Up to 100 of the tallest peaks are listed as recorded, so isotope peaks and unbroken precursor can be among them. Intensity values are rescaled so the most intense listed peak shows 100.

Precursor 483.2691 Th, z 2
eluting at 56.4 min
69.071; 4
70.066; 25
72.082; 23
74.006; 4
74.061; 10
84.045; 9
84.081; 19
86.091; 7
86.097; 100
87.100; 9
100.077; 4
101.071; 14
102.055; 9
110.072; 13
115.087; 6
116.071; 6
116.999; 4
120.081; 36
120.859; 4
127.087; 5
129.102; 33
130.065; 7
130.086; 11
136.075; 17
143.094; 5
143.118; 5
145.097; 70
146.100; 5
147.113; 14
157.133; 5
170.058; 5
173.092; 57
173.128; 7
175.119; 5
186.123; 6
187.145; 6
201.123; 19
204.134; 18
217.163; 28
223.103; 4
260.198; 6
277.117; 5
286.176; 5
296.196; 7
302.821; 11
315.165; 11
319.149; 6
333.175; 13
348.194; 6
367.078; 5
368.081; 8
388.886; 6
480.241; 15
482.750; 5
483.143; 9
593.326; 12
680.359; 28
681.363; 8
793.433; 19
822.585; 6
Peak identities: y1 at 147.113, y2 at 204.134, y3 at 333.175, y4 at 480.241, y5 at 593.326, y6 at 680.359, y7 at 793.433, b2 at 173.092, b3 at 286.176, y1-H2O at 129.102, y1-NH3 at 130.086, y2-H2O at 186.123, y3-H2O at 315.165, a1 at 74.061, a2 at 145.097, internal IS-CO at 173.128, internal IS at 201.123, internal FE at 277.117, immonium E-H2O at 84.045, immonium K-NH3 at 84.081, immonium L/I at 86.097, immonium E at 102.055, immonium F at 120.081, immonium L/I iso1 at 87.100, a2 iso1 at 146.100, y6 iso1 at 681.363
Peptide matches:
- TAISLFEGK [0.99]
Modifications: none
Calculated mass: 964.5229 Da
Mass error: +0.7 ppm
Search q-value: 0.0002
Neutral mass: 964.524 Da
Stretches of unproven order: T1-A2

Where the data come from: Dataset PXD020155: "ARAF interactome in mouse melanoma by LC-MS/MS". The sample was prepared from Mus musculus. The sample: strain: NRAS-mutated mouse melanoma cells; material: cultured melanoma cells; medium: HAM F-12 with 10% fetal bovine serum; extract: anti-ARAF immunoprecipitation, on-bead tryptic digest. Digest: trypsin. Acquisition details: instrument Q Exactive HF-X, fragmentation HCD.